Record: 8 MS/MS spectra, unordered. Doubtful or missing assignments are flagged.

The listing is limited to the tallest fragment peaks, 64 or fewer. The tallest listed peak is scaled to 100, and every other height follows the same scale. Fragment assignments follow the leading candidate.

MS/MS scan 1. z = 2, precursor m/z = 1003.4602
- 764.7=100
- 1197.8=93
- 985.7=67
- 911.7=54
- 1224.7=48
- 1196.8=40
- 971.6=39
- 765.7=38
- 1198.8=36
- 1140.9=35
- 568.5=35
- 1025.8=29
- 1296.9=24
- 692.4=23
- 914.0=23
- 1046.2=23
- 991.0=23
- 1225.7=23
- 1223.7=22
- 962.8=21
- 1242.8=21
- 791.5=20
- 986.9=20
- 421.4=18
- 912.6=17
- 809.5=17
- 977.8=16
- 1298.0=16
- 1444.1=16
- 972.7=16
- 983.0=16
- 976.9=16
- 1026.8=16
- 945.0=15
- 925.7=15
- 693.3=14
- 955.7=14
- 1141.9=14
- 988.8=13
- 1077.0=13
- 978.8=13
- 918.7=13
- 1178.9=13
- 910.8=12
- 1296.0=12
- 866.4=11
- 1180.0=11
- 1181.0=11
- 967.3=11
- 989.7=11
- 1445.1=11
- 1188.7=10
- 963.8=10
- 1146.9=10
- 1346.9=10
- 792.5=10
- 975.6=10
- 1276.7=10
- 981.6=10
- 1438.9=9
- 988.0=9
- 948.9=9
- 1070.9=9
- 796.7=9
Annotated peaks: y3 +FVR 421.4; y4 +F 568.5; y6 +PV 764.7; y7 +F 911.7; y8 +N 1025.8; y9 +N(deam) 1140.9; y10 +G 1197.8; y11 +V 1296.9; y15++ 910.8; b7 809.5; b8 +G 866.4; b9 +N(deam) 981.6; b13 1438.9; b6-H2O 692.4; b7-H2O 791.5; b11-H2O 1224.7; y6 isotope 765.7; y7 isotope 912.6; y8 isotope 1026.8; y9 isotope 1141.9; y10 isotope 1198.8; b11-H2O isotope 1225.7; y11 isotope 1298.0
Proposed peptides: {"EGNFDM(ox)VGN(deam)NFPVFFVR": "70%", "EGNFDM(ox)VGNN(deam)FPVFFVR": "25%"}

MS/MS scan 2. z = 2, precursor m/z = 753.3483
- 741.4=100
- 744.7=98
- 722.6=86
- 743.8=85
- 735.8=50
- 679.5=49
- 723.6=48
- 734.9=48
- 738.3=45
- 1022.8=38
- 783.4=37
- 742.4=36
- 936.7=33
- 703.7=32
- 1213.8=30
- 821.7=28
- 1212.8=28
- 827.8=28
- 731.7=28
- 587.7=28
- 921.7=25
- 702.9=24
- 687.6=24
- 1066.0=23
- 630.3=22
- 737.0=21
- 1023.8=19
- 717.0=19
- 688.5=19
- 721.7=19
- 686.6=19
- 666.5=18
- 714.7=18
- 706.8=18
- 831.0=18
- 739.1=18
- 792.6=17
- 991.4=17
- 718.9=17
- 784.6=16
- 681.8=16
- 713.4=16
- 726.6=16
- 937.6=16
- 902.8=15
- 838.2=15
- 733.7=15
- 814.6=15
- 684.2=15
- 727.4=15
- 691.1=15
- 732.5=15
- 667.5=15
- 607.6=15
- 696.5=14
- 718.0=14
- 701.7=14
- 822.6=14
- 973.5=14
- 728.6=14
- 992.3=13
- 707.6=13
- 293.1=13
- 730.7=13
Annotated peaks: y6 722.6; y7 +V 821.7; y8 +D 936.7; y10 +FE 1212.8; b2 +YE 293.1; b6 783.4; b5-H2O 666.5; parent-H2O++ 743.8; y6 isotope 723.6; b6 isotope 784.6; y7 isotope 822.6; y8 isotope 937.6
Proposed peptides: {"YEFEDVPSYVEK at M+1": "30%"}

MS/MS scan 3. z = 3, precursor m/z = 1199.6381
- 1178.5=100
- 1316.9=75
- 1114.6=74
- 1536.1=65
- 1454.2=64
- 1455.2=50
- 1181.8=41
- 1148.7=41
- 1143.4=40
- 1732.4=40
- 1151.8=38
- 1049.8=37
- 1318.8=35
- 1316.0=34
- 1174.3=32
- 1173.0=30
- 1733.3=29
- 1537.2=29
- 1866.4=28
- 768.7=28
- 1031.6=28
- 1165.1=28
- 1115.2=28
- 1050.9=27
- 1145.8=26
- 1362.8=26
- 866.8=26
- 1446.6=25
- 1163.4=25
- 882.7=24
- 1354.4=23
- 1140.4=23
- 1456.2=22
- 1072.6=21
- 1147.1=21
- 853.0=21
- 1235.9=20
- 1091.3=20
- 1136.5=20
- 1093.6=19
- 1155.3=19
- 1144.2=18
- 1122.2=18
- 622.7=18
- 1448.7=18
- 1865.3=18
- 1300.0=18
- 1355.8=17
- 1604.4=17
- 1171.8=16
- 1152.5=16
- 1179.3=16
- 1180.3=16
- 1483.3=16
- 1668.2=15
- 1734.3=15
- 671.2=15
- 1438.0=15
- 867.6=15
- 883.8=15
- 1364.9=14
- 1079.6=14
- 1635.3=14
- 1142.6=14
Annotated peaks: y8 882.7; y16 1536.1; y17 +V 1635.3; y18 +P 1732.4; y18++ 866.8; y31++ 1448.7; y36+++ 1114.6; b12 1049.8; b16 1454.2; b21 1865.3; y7-NH3 or y16++ 768.7; y8 isotope 883.8; b12 isotope 1050.9; b16 isotope 1455.2; y16 isotope 1537.2; y18 isotope 1733.3
Proposed peptides: {"APSPPGPPPPPGPPPLPTAAAPVPAAAGASKPSM(ox)SAVFK at M+1": "40%"}

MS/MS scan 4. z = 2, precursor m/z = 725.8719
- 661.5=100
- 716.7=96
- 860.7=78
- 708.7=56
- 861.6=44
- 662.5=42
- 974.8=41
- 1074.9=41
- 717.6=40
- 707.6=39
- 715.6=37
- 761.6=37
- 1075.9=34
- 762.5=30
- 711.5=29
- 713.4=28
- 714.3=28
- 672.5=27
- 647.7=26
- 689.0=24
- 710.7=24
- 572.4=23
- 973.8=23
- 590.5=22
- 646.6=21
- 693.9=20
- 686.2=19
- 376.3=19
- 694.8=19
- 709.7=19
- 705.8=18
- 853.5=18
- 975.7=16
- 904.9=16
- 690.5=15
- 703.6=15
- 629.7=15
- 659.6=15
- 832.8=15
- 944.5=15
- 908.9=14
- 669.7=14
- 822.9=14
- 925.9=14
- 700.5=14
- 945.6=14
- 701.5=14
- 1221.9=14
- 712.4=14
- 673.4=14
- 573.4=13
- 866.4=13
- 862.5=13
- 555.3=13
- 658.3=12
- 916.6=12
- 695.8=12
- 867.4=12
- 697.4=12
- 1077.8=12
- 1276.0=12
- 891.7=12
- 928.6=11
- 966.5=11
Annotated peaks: y6 646.6; y7 +D 761.6; y8 +V 860.7; y9 +I 973.8; y10 +T 1074.9; y11 +F 1221.9; b3 +NNF 376.3; b5 +TI 590.5; b8 +VDS 891.7; b10 +GE 1077.8; b5-H2O 572.4; b6-NH3 672.5; parent-H2O++ 716.7; b6-NH3 isotope 673.4; y8 isotope 861.6; y10 isotope 1075.9
Proposed peptides: {"NNFTIVDSGEVVR at M+1": "99%"}

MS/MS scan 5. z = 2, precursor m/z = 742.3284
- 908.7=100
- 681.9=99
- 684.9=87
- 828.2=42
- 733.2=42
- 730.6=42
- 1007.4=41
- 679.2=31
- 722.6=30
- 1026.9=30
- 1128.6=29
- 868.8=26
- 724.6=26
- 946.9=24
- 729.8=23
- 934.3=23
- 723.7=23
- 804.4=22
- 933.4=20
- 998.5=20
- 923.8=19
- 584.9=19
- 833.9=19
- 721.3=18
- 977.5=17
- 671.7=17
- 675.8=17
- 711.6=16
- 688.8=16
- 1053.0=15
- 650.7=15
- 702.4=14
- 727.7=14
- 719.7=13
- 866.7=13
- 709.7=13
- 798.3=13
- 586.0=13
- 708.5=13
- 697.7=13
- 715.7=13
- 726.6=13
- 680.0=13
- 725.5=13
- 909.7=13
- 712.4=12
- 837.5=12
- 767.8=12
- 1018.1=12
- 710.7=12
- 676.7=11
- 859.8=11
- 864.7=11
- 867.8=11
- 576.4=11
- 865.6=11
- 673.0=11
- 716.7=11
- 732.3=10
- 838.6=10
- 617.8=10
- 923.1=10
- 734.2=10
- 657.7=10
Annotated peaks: nothing assigned
Proposed peptides: unknown

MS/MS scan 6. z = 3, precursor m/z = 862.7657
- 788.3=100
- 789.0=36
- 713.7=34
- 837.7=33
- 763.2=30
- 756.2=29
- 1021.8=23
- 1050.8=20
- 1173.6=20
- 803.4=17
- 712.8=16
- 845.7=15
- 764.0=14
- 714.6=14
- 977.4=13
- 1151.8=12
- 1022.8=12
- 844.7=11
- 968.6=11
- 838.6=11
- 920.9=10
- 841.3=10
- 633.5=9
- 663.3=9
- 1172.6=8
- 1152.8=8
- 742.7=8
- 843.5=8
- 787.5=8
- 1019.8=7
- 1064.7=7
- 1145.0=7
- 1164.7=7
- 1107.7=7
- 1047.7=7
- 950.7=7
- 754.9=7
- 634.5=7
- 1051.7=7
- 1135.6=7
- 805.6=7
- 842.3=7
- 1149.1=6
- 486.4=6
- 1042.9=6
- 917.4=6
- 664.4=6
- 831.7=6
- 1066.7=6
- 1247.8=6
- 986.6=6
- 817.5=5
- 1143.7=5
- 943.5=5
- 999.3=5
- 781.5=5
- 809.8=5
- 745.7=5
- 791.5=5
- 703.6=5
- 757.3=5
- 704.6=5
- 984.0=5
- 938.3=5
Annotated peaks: y4 486.4; y5 +F 633.5; y7 +GM(ox) 837.7; y8 +L 950.7; y9 +N 1064.7; y10 +S 1151.8; b18++ 977.4; y9-NH3 1047.7; a7 844.7; b19++ or y19-H2O++ 1050.8; y7 isotope 838.6; y10 isotope 1152.8
Proposed peptides: {"LKPEEFQGGTFSISNLGM(ox)FPVDR at M+1": "70%"}

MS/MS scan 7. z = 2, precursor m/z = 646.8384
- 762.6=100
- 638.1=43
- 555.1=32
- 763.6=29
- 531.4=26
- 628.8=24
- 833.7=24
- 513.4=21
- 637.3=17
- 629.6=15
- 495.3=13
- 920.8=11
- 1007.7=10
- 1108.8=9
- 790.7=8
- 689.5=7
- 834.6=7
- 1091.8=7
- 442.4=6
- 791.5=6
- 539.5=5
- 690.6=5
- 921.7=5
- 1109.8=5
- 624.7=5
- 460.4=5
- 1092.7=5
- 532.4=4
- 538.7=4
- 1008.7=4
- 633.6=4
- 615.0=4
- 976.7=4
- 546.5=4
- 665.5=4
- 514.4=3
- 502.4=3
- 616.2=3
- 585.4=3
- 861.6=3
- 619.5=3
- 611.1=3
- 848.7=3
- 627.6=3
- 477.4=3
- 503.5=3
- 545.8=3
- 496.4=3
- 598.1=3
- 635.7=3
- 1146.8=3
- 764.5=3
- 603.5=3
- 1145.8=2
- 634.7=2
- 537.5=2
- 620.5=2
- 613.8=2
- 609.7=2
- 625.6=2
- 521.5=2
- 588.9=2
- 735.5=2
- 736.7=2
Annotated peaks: y5 521.5; y7 +GS 665.5; y8 +P 762.6; y9 +A 833.7; y10 +S 920.8; y11 +S 1007.7; y12 +T 1108.8; y12++ 555.1; b5 460.4; b6 +A 531.4; b13 1146.8; y12-NH3 1091.8; b5-H2O 442.4; b6-H2O 513.4; parent-H2O++ 638.1; b6-H2O isotope 514.4; b6 isotope 532.4; y8 isotope 763.6; y9 isotope 834.6; y10 isotope 921.7; y11 isotope 1008.7; y12-NH3 isotope 1092.7; y12 isotope 1109.8
Proposed peptides: {"AITSSAPGSSSTVK": "99%"}

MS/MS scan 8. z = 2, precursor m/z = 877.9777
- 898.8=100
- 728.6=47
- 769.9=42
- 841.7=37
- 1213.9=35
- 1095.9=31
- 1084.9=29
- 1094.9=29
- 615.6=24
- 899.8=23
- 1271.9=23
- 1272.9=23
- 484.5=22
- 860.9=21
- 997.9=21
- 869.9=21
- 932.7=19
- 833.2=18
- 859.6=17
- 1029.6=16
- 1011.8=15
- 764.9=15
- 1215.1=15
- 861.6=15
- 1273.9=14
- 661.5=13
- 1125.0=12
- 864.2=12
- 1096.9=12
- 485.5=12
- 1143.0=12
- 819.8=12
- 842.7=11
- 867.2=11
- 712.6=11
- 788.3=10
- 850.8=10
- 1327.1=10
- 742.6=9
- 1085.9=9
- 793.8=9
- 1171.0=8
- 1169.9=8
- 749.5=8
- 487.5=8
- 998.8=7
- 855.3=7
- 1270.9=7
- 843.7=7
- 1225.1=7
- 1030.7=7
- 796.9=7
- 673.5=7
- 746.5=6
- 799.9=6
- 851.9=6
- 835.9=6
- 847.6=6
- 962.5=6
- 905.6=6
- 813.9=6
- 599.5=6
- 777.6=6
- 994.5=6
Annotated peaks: nothing assigned
Proposed peptides: unknown

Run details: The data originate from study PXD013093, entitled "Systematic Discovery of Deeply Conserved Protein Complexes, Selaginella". The sample was obtained from Selaginella moellendorffii. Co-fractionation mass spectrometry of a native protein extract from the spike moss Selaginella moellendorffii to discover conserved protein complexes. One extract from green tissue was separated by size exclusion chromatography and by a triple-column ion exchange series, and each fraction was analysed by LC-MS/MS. Proteolysis was carried out with trypsin. Acquisition was done on Orbitrap Fusion Lumos. Fragment tolerance: 0.5 m/z.